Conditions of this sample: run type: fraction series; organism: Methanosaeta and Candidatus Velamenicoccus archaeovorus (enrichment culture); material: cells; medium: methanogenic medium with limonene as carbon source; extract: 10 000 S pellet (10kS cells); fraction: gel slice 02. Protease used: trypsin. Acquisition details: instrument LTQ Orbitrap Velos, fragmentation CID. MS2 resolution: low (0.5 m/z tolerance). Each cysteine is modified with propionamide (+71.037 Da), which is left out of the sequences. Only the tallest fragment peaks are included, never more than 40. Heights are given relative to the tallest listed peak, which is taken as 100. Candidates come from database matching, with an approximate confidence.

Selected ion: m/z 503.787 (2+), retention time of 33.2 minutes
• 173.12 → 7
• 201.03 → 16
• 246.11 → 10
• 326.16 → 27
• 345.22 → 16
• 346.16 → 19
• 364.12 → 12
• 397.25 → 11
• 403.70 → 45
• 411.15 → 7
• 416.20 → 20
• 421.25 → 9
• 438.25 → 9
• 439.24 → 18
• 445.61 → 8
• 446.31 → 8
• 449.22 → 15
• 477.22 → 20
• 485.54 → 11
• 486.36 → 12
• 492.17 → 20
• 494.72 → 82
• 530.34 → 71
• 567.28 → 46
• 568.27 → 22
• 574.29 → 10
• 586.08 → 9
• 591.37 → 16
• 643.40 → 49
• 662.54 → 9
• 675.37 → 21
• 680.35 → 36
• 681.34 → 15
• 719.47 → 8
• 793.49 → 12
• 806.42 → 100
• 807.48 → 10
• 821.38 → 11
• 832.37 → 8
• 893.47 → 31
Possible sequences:
- ISYINAVAR, 0.99
Formula: C45H75N13O13
Theoretical neutral mass: 1005.5607 Da
Backbone bonds with an ion: 8 of 8
Precursor neutral mass: 1005.559 Da
Order not shown by the fragments: none
Annotation: 246.11 [y2] | 345.22 [y3] | 416.20 [y4] | 530.34 [y5] | 643.40 [y6] | 806.42 [y7] | 403.70 [y7++] | 893.47 [y8] | 201.03 [b2] | 364.12 [b3] | 477.22 [b4] | 591.37 [b5] | 832.37 [b8] | 346.16 [b3-H2O] | 574.29 [b5-NH3] | 173.12 [a2] | 449.22 [a4] | 494.72 [prec-H2O++] | 807.48 [y7 iso1]